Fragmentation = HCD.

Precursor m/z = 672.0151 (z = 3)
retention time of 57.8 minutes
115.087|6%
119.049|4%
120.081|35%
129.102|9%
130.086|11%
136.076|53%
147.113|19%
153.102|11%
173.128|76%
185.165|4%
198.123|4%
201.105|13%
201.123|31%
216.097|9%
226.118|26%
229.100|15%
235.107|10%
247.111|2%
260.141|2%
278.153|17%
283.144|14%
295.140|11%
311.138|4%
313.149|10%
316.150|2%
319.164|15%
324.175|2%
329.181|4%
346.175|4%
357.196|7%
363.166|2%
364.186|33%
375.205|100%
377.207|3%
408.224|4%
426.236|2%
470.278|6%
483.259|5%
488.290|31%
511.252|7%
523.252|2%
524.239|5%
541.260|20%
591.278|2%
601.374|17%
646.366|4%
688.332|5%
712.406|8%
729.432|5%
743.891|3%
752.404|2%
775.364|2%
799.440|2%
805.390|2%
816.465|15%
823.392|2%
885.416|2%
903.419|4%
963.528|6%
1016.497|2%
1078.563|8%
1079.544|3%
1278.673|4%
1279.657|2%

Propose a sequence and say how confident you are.
SLYFPQSLDFSQILPMK
Match confidence: firm

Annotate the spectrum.
F immonium = 120.081; y(1)-H2O = 129.102; y(1)-NH3 = 130.086; Y immonium = 136.076; y(1) = 147.113; a(2) = 173.128; internal-PQ-CO = 198.123; internal-PM-CO = 201.105; b(2) = 201.123; internal-QS = 216.097; internal-PQ = 226.118; internal-PM = 229.100; internal-FS = 235.107; y(2)-H2O = 260.141; y(2) = 278.153; internal-YF-CO = 283.144; internal-PQS-H2O = 295.140; internal-YF = 311.138; internal-PQS = 313.149; internal-SLD = 316.150; internal-QSL = 329.181; b(3)-H2O = 346.175; y(3)-H2O = 357.196; internal-FSQ = 363.166; b(3) = 364.186; y(3) = 375.205; internal-PQSL = 426.236; y(4)-H2O = 470.278; a(4) = 483.259; y(4) = 488.290; b(4) = 511.252; internal-PQSLD = 541.260; y(5) = 601.374; internal-PQSLDF = 688.332; y(6)-NH3 = 712.406; y(6) = 729.432; y(13)-NH3++ = 743.891; y(7)-NH3 = 799.440; b(7)-H2O = 805.390; y(7) = 816.465; b(7) = 823.392; y(8) = 963.528; y(9) = 1078.563; y(11) = 1278.673